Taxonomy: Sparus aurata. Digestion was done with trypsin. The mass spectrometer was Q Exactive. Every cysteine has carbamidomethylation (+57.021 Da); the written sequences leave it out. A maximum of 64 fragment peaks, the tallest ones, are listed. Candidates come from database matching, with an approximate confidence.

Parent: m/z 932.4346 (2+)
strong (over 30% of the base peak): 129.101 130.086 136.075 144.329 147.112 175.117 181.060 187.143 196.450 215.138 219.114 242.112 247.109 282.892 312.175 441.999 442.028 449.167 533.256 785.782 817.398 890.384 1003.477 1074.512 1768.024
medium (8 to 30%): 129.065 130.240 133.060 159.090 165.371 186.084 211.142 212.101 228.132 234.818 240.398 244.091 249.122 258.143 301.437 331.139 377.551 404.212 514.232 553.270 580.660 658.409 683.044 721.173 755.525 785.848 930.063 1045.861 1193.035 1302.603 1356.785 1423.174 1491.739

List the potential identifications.
M[+15.9949]VSDINNAWGNLEGAEK (prob. 99%)

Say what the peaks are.
y_1-H2O 129.101
y_1-NH3 130.086
y_1 147.112
Imm-W 159.090
a_2 219.114
b_2 247.109
y_2-H2O 258.143
y_4 404.212
b_4 449.167
y_5 533.256
y_8 817.398
y_9 1003.477
y_10 1074.512
y_12 1302.603